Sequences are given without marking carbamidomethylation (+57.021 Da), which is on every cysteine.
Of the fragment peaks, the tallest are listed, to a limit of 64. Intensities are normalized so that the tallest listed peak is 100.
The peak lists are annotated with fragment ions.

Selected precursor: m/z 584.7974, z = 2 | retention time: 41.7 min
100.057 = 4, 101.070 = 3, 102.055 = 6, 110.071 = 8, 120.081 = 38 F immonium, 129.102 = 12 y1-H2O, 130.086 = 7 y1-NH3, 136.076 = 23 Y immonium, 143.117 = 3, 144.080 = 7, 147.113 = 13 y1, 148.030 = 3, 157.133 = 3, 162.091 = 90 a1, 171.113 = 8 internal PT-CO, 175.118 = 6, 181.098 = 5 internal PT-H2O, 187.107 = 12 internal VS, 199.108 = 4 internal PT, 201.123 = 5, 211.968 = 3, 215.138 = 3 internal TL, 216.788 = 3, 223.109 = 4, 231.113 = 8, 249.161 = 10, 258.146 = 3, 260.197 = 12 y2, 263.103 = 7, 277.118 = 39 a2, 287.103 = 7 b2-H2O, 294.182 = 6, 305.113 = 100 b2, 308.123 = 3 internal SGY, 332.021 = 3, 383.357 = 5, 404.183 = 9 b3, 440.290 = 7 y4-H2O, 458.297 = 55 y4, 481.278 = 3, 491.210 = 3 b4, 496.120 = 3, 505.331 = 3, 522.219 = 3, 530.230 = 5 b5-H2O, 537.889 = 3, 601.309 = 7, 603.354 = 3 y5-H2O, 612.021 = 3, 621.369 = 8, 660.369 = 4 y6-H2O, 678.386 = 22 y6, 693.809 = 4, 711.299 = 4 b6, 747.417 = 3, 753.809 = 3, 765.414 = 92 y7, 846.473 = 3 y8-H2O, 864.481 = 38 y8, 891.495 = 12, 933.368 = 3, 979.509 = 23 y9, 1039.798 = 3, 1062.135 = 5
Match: (ac)-FDVSGYPTLK 0.50; else (ac)-FDVSGYPTIK 0.50
Neutral mass: 1167.580 Da

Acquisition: The analysed material came from Homo sapiens. Protease: trypsin. Fragmented by HCD.